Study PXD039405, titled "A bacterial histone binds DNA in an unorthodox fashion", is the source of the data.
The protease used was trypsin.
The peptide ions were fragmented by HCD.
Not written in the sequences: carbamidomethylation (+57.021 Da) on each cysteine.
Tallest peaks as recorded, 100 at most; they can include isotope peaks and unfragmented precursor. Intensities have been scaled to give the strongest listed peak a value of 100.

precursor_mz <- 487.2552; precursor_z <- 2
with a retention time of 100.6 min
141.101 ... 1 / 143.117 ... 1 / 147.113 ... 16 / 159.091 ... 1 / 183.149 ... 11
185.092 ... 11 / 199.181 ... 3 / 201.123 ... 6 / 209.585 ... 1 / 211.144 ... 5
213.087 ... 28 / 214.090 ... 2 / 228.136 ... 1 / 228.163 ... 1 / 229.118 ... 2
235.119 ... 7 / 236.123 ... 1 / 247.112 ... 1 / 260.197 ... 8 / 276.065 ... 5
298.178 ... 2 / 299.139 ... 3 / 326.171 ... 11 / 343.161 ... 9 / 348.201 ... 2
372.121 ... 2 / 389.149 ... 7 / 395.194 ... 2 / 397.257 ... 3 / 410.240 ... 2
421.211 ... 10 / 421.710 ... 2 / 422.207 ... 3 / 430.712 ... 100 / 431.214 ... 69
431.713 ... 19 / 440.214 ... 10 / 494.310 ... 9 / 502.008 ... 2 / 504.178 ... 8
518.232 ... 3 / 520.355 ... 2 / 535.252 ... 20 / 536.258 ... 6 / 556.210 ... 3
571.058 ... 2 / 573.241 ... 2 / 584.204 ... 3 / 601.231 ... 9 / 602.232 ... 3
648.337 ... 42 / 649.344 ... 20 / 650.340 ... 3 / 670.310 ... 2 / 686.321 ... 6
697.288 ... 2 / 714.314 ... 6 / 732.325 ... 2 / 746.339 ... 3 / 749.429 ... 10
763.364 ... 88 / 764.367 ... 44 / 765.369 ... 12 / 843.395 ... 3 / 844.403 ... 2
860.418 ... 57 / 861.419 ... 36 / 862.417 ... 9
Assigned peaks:
m/z 147.11: y1
m/z 260.20: y2
m/z 535.25: y4
m/z 648.34: y5
m/z 763.36: y6
m/z 860.42: y7
m/z 430.71: y7²⁺
m/z 211.14: b2
m/z 326.17: b3
m/z 714.31: b6
m/z 518.23: y4-NH3
m/z 746.34: y6-NH3
m/z 843.40: y7-NH3
m/z 697.29: b6-NH3
m/z 183.15: a2
m/z 298.18: a3
m/z 686.32: a6
m/z 185.09: int. PD-CO
m/z 201.12: int. DL-CO
m/z 213.09: int. PD
m/z 229.12: int. DL
m/z 276.07: int. N(deam)C
m/z 389.15: int. LN(deam)C
m/z 504.18: int. DLN(deam)C
m/z 601.23: int. PDLN(deam)C
m/z 214.09: int. PD 13C
m/z 431.21: y7²⁺ 13C
m/z 431.71: y7²⁺ 13C2
m/z 536.26: y4 13C
m/z 602.23: int. PDLN(deam)C 13C
m/z 649.34: y5 13C
m/z 764.37: y6 13C
m/z 765.37: y6 13C2
m/z 844.40: y7-NH3 13C
m/z 861.42: y7 13C
m/z 862.42: y7 13C2
Assignment: LPDLN(deam)CLK, 0.98
PTMs: deamidation on N5 | Elemental formula: C42H72N10O14S | Calculated monoisotopic mass: 972.4950 Da | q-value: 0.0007